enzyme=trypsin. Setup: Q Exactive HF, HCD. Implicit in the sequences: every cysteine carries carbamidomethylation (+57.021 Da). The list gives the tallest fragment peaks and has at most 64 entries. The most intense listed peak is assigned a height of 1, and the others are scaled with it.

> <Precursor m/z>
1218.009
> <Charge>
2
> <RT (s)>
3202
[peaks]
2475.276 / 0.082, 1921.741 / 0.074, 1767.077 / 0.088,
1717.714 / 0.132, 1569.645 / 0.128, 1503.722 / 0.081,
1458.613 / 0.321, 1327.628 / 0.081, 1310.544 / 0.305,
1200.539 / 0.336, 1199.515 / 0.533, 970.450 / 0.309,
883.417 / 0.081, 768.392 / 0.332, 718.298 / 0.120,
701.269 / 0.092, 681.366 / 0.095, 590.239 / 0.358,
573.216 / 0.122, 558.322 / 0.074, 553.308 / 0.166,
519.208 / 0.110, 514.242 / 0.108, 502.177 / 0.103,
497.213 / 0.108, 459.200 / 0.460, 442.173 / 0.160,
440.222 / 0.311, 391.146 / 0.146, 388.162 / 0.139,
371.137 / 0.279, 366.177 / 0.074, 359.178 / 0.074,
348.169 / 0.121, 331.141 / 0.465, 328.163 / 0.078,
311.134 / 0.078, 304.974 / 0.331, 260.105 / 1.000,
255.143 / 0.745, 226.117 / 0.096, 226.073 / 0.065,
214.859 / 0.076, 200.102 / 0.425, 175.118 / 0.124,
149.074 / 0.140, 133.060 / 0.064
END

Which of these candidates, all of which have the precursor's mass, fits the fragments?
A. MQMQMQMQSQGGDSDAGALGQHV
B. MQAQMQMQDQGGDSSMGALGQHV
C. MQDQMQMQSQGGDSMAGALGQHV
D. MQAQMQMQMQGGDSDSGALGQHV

Option D. The matched b and y ions number 7 for A, 11 for B, 6 for C and 15 for D.

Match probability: 0.99
Assigned peaks:
b2 260.105
y2 255.143
y13 1199.515
b3 331.141
b4 459.200
internal QA 200.102
b5 590.239
y8 768.392
y15 1458.613
y4 440.222
y10 970.450
y14-NH3 1310.544
y5 553.308
b4-NH3 442.173
internal MQM 391.146
internal QMQ 388.162
y17 1717.714
y16-NH3 1569.645
b5-NH3 573.216
b6 718.298
y7 681.366
b6-NH3 701.269
y9 883.417
y3-NH3 366.177